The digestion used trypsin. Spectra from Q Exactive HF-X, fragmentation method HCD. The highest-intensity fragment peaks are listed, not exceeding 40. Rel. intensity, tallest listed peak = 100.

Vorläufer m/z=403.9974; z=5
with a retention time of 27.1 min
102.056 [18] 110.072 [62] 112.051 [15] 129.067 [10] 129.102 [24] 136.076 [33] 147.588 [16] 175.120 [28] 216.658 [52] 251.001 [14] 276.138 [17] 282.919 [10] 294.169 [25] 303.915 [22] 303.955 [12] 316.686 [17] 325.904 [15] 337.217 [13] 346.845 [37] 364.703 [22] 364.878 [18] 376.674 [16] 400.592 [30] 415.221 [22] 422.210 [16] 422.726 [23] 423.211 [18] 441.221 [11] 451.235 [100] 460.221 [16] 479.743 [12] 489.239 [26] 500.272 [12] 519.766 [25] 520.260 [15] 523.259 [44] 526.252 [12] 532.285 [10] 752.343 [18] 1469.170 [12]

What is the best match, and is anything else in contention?
RHEQSGGPEHGPDRGPFR
Certainty: 99%

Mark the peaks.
{"y(8)^2": 451.235, "Imm-H": 110.072, "y(9)^3": 346.845, "p-NH3^5": 400.592, "y(1)": 175.120, "y(14)^3": 489.239, "y(9)^2": 519.766, "b(2)": 294.169, "y(7)^2": 422.726, "b(7)": 752.343, "Imm-E": 102.056, "b(3)": 423.211, "b(4)^2": 276.138, "y(5)^2": 316.686, "b(7)^2": 376.674, "b(2)^2": 147.588, "y(13)^3": 460.221, "y(11)^3": 422.210, "y(12)^3": 441.221}

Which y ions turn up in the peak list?
y1, y5, y7, y8, y9, y11, y12, y13 and y14.

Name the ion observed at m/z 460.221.
Assignment for m/z 460.221: y(13)^3, i.e. the last 13 residues (GGPEHGPDRGPFR), charge 3+.

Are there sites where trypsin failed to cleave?
Yes; the enzyme missed 2, after R1 and R14.

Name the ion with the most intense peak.
That peak, m/z 451.235, is y(8)^2: the last 8 residues (GPDRGPFR), charge 2+.